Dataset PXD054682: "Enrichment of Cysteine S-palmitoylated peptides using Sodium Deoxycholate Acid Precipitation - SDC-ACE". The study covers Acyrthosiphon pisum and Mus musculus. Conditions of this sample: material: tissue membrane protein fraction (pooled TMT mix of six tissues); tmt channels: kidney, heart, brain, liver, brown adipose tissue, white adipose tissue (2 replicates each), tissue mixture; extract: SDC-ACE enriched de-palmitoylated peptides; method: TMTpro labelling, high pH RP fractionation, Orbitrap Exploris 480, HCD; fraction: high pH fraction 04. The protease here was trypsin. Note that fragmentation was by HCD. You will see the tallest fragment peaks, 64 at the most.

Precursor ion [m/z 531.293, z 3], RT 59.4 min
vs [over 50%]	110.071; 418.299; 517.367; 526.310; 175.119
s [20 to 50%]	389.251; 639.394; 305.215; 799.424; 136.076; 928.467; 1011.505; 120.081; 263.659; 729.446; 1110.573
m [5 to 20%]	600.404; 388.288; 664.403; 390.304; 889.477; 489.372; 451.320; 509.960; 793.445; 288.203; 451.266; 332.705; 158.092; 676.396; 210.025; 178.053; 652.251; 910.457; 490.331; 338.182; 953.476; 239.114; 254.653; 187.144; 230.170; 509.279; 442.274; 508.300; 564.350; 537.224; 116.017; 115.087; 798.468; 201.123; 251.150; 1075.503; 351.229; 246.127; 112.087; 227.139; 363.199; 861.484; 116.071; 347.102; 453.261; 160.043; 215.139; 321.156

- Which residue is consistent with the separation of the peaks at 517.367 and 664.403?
  The residue matching the gap of 147.036 is methionine (M) with oxidation, residue mass 147.035.

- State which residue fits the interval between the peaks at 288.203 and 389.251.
  Gap of 101.048 observed, consistent with residue mass 101.048 for threonine (T).

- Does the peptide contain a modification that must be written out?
  The answer is yes: a TMTpro tag on the N-terminus, oxidation on M3 and carbamidomethylation on C5.

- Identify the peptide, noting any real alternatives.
  [+304.2071]-LVM[+15.9949]EC[+57.0215]IHTLR
Confidence: secure, 99%
Also possible: nothing close

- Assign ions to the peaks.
  110.07	Imm-H
112.09	Imm-R-NH3
158.09	y1-NH3+
175.12	y1+
187.14	int TL-CO
215.14	int TL
239.11	int HT
251.15	int IH
254.65	y4-H2O++
263.66	y4++
288.20	y2+
305.22	intact tag
389.25	y3+
390.30	a1+
418.30	b1+
489.37	a2+
508.30	y4-H2O+
509.28	y4-NH3+
509.96	p-CH4SO+++
517.37	b2+
526.31	y4+
600.40	b3-CH4SO+
639.39	y5+
664.40	b3+
729.45	b4-CH4SO+
793.45	b4+
799.42	y6+
889.48	b5-CH4SO+
910.46	y7-H2O+
928.47	y7+
953.48	b5+
1011.51	y8-CH4SO+
1075.50	y8+
1110.57	y9-CH4SO+

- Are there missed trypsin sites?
  None present.

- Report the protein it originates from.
  D-aspartate oxidase (Ddo, Q922Z0, Mus musculus), residues 324 to 333.

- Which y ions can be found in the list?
  y1, y2, y3, y4, y5, y6, y7 and y8.

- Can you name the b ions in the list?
  b1, b2, b3, b4 and b5.